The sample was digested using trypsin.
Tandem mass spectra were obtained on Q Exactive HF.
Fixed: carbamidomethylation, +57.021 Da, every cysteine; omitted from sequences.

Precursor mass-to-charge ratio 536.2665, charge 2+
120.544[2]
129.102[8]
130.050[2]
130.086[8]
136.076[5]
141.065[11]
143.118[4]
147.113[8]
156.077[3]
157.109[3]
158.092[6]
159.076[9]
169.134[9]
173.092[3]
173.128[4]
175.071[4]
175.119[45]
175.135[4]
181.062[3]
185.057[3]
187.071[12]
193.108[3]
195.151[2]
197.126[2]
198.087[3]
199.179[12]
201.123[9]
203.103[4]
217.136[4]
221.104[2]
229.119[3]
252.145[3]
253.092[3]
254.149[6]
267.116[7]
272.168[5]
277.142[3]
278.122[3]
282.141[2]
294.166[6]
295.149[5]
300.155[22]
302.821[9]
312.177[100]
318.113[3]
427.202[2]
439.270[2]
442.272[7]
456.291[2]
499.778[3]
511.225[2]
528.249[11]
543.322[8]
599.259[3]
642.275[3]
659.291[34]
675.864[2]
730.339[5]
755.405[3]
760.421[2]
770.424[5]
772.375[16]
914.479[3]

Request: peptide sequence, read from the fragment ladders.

Precursor (2+) at m/z 536.2665: neutral mass 1070.518 Da.

y ions in order from the C-terminus, measured from water plus a proton (19.018):
y1 175.119: +156.101 = R
y2 312.177: +137.058 = H
y3 427.202: +115.025 = D
y4 528.249: +101.047 = T
y5 659.291: +131.042 = M
y6 772.375: +113.084 = L/I
Whole peptide (MH+) minus the last y ion: 299.15 = a gap that may be L/I + W (this step gives no order)

b ladder (N-terminus first), start = proton (1.007):
b? 187.071: +186.064 = a gap that may be W, or A + D, or E + G (this step gives no order)
b? 300.155: +113.084 = L/I

That gives <186.064>LLMTDHR; these steps do not settle the rest. Any L could be I.

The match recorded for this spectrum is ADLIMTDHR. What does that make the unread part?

Gap 186.064 -> AD (186.064)
Total: 1070.518 Da calculated, 1070.518 Da from the precursor.

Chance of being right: 0.99
Fragment matches: 312.177 (y2), 175.119 (y1), 659.291 (y5), 300.155 (b3), 772.375 (y6), 187.071 (b2), 528.249 (y4), 201.123 (internal-DL-CO), 159.076 (a2), 294.166 (y2-H2O), 158.092 (y1-NH3), 295.149 (y2-NH3), 157.109 (y1-H2O), 229.119 (internal-DL), 253.092 (internal-DH), 511.225 (y4-NH3), 427.202 (y3), 282.141 (b3-H2O)